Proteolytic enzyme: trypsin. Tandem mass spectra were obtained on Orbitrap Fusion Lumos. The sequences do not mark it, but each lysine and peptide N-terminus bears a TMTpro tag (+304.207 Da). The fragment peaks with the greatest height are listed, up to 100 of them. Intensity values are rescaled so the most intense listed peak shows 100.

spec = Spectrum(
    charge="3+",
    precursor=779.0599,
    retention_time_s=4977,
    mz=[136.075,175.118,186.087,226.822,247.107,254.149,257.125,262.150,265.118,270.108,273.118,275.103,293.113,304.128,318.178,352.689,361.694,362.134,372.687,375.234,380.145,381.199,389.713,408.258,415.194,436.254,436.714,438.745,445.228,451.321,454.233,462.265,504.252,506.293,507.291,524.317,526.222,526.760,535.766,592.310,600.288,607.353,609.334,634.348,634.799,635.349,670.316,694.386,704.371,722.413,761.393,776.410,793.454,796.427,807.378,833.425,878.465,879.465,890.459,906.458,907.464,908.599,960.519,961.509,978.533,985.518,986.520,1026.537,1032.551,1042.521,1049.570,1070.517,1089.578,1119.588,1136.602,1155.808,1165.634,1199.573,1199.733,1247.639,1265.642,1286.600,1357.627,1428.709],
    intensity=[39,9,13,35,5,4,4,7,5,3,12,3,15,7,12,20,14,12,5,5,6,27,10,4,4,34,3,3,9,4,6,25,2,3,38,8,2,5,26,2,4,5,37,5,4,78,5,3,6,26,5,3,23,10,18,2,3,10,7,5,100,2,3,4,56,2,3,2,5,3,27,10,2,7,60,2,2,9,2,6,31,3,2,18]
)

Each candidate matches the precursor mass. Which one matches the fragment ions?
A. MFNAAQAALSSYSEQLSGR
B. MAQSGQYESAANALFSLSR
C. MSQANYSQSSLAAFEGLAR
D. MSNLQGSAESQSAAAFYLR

The answer is B.

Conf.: 99%
Explained peaks:
175.118: y1
262.150: y2
375.234: y3
462.265: y4
609.334: y5
722.413: y6
793.454: y7
978.533: y9
1049.570: y10
1136.602: y11
1265.642: y12
1428.709: y13
436.254: b1
507.291: b2
635.349: b3
907.464: b6
1070.517: b7
1199.573: b8
1286.600: b9
1357.627: b10
592.310: y5-17
960.519: y9-18
961.509: y9-17
1032.551: y10-17
1247.639: y12-18
704.371: b4-18
761.393: b5-18
408.258: a1
607.353: a3
879.465: a6
1042.521: a7
186.087: int. GQ
257.125: int. AAN
265.118: int. YE-28
273.118: int. QSG
275.103: int. YE-18
293.113: int. YE
362.134: int. YES-18
380.145: int. YES
136.075: imm. Y